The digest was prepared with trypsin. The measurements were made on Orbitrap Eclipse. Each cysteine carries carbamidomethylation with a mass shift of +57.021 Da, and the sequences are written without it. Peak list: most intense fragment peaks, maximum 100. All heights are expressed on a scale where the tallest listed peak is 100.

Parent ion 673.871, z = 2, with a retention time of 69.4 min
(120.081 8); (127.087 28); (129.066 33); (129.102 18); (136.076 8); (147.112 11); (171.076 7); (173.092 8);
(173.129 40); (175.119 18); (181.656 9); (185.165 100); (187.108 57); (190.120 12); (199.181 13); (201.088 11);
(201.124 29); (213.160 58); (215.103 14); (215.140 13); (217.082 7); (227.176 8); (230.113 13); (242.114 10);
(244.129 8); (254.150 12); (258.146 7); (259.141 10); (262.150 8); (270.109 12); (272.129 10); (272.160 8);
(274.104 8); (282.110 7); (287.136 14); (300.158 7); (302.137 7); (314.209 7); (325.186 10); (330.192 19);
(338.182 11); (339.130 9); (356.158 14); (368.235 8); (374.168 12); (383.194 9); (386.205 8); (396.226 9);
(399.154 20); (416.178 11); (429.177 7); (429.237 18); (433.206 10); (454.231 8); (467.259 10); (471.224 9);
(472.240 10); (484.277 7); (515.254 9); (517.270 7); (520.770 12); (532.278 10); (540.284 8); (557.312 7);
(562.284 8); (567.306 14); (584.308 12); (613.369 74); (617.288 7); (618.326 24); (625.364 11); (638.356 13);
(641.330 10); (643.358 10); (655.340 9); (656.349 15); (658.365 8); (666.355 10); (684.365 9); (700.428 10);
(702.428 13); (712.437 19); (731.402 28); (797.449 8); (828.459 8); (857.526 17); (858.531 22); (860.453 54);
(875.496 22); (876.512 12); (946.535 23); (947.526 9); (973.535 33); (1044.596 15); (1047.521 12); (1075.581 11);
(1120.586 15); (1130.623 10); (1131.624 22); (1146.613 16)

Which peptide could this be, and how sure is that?
1) SIAEAYVPGVAAAK [99%]

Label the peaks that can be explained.
147.112 -> y1, 613.369 -> y7, 712.437 -> y8, 875.496 -> y9, 946.535 -> y10, 1075.581 -> y11, 1146.613 -> y12, 201.124 -> b2, 272.160 -> b3, 472.240 -> b5, 129.102 -> y1-H2O, 254.150 -> b3-H2O, 383.194 -> b4-H2O, 454.231 -> b5-H2O, 617.288 -> b6-H2O, 173.129 -> a2, 136.076 -> Imm-Y

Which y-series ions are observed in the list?
y1, y7, y8, y9, y10, y11 and y12.

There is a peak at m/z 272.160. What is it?
The annotation at m/z 272.160 is b3, which stands for the first 3 residues (SIA), charge 1+.